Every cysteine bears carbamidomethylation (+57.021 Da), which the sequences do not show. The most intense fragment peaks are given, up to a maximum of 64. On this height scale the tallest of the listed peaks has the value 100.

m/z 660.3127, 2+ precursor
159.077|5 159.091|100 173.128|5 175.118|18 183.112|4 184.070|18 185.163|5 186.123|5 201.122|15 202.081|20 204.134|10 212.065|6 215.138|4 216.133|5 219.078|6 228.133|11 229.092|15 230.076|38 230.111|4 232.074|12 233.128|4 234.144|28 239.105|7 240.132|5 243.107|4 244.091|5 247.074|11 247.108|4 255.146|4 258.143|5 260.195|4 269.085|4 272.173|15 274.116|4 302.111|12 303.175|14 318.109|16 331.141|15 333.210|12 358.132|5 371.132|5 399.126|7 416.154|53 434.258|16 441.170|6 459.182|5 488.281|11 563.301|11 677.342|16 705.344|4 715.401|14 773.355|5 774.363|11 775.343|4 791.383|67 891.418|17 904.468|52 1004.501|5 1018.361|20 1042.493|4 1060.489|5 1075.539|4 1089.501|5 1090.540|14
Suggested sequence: NDWINNETVSK (confidence 0.99)
PTMs: none; Elemental formula: C56H86N16O21; Calculated monoisotopic mass: 1318.6153 Da; Error: -3.4 ppm; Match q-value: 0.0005
Interpreted peaks:
159.077|5(none) 159.091|100(W immonium) 173.128|5(int(TV-CO)) 175.118|18(none) 183.112|4(int(TV-H2O)) 184.070|18(none) 185.163|5(none) 186.123|5(none) 201.122|15(int(TV)) 202.081|20(a2) 204.134|10(none) 212.065|6(b2-H2O) 215.138|4(none) 216.133|5(y2-H2O) 219.078|6(none) 228.133|11(int(IN)) 229.092|15(int(NN)) 230.076|38(b2) 230.111|4(none) 232.074|12(none) 233.128|4(none) 234.144|28(y2) 239.105|7(none) 240.132|5(none) 243.107|4(none) 244.091|5(int(NE)) 247.074|11(none) 247.108|4(none) 255.146|4(none) 258.143|5(none) 260.195|4(none) 269.085|4(none) 272.173|15(none) 274.116|4(int(DW-CO)) 302.111|12(int(DW)) 303.175|14(none) 318.109|16(none) 331.141|15(none) 333.210|12(y3) 358.132|5(int(NNE)) 371.132|5(none) 399.126|7(b3-NH3) 416.154|53(b3) 434.258|16(y4) 441.170|6(none) 459.182|5(int(NNET)) 488.281|11(none) 563.301|11(y5) 677.342|16(y6) 705.344|4(none) 715.401|14(none) 773.355|5(none) 774.363|11(y7-NH3) 775.343|4(none) 791.383|67(y7) 891.418|17(none) 904.468|52(y8) 1004.501|5(none) 1018.361|20(none) 1042.493|4(none) 1060.489|5(none) 1075.539|4(none) 1089.501|5(none) 1090.540|14(y9)

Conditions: Enzymatic digestion was performed using trypsin. MS instrument: Q Exactive | fragmentation: HCD.